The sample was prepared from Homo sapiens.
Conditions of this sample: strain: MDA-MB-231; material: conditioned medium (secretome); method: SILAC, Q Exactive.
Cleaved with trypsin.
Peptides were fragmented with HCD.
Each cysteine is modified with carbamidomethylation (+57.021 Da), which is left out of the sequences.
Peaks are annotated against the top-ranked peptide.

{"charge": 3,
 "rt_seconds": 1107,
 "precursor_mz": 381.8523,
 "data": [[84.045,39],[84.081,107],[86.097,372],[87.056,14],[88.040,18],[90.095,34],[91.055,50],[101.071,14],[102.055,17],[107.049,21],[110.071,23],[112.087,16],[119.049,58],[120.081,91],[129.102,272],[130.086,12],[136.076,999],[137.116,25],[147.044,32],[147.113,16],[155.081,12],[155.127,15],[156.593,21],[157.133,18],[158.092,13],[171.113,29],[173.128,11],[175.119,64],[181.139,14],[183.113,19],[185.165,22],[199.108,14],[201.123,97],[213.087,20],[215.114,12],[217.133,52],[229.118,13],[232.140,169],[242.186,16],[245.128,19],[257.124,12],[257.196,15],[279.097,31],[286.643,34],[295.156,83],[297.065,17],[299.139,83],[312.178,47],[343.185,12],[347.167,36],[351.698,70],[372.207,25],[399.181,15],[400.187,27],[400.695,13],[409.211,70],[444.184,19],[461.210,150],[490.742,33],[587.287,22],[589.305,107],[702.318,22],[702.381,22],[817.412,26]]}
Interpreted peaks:
ion	m/z
imm K-NH3	84.081
imm L/I	86.097
imm N	87.056
imm D	88.040
imm R-NH3	112.087
imm Y	136.076
y1-NH3	158.092
y1	175.119
internal-N(deam)L-CO	201.123
y2-NH3	215.114
internal-N(deam)L	229.118
y2	232.140
internal-LK	242.186
internal-YN(deam)	279.097
y5-NH3^2	286.643
y5^2	295.156
a2	299.139
y6-NH3^2	343.185
y3	347.167
y6^2	351.698
y7-NH3^2	400.695
y7^2	409.211
y4-NH3	444.184
y4	461.210
y8^2	490.742
y5	589.305
y7	817.412
Shortlist:
#1 YYN(deam)LKNDGR (prob. 0.99)
Modified residues: deamidation on N3
Chemical formula: C50H74N14O17
Monoisotopic mass: 1142.5356 Da
Error: -0.5 ppm
Bond coverage: 8 of 8
Source protein: Interstitial collagenase (MMP1, P03956)
Organism: Homo sapiens
Neutral mass: 1142.535 Da
Residues whose order the peaks leave open: none